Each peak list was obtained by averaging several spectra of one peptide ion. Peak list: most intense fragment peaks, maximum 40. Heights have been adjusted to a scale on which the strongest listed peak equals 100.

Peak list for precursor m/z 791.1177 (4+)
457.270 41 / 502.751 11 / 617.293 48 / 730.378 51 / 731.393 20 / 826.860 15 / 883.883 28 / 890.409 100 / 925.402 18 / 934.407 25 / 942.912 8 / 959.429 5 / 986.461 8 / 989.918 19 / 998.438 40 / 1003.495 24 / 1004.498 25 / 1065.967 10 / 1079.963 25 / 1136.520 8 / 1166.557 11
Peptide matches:
1. ALGNIMEHIHYEDENTQYLC(+57.02)IC(+57.02)PVNK | 0.90
Formula: C136H209N37O44S3
Cleavages seen: 9 of 25
What each peak is:
457.270 41 <y4> / 502.751 11 <unknown> / 617.293 48 <y5> / 730.378 51 <y6> / 731.393 20 <y6 isotope> / 826.860 15 <b14²⁺> / 883.883 28 <b15²⁺> / 890.409 100 <y7> / 925.402 18 <b16-H2O²⁺> / 934.407 25 <b16²⁺> / 942.912 8 <unknown> / 959.429 5 <unknown> / 986.461 8 <y8-NH3> / 989.918 19 <b17-NH3²⁺> / 998.438 40 <b17²⁺> / 1003.495 24 <y8> / 1004.498 25 <y8 isotope> / 1065.967 10 <unknown> / 1079.963 25 <b18²⁺> / 1136.520 8 <b19²⁺> / 1166.557 11 <y9>

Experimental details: Derived from Zea mays. Peptide fragmentation: CID.